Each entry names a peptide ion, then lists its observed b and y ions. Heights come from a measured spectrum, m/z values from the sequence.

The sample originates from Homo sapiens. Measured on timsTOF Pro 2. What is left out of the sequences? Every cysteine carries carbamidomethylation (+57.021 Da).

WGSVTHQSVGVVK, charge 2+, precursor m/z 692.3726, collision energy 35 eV
	244.108 (100) "b2"
	246.181 (84) "y2"
	331.140 (34) "b3"
	345.250 (42) "y3"
	402.271 (79) "y4"
	430.208 (61) "b4"
	531.256 (61) "b5"
	588.372 (16) "y6"
	668.315 (68) "b6"
	716.430 (85) "y7"
	796.374 (39) "b7"
	853.489 (44) "y8"
	883.406 (16) "b8"
	954.537 (35) "y9"
	982.474 (37) "b9"
	1039.496 (18) "b10"
	1053.605 (21) "y10"
	1197.659 (35) "y12"
	1237.632 (19) "b12"

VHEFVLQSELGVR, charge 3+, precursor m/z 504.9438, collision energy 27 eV
	331.209 (31) "y3"
	366.177 (6) "b3"
	444.293 (23) "y4"
	513.246 (36) "b4"
	573.336 (20) "y5"
	574.327 (6) "y10++"
	612.314 (42) "b5"
	660.367 (100) "y6"
	707.378 (24) "y12++"
	725.398 (19) "b6"
	788.426 (26) "y7"
	901.510 (17) "y8"

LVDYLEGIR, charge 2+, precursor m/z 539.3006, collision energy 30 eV
	213.160 (26) "b2"
	328.187 (31) "b3"
	345.224 (25) "y3"
	474.267 (40) "y4"
	491.250 (15) "b4"
	587.351 (50) "y5"
	733.377 (6) "b6"
	750.414 (31) "y6"
	790.398 (21) "b7"
	865.441 (100) "y7"
	964.510 (27) "y8"

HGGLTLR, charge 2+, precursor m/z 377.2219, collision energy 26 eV
	195.088 (13) "b2"
	252.109 (13) "b3"
	288.203 (6) "y2"
	365.193 (17) "b4"
	389.251 (14) "y3"
	466.241 (25) "b5"
	502.335 (12) "y4"
	559.356 (22) "y5"
	616.378 (100) "y6"

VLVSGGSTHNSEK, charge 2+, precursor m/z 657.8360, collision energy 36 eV
	312.228 (100) "b3"
	614.289 (61) "y5"
	802.369 (72) "y7"
	859.390 (18) "y8"
	916.412 (38) "y9"
	952.485 (67) "b10"
	1003.444 (23) "y10"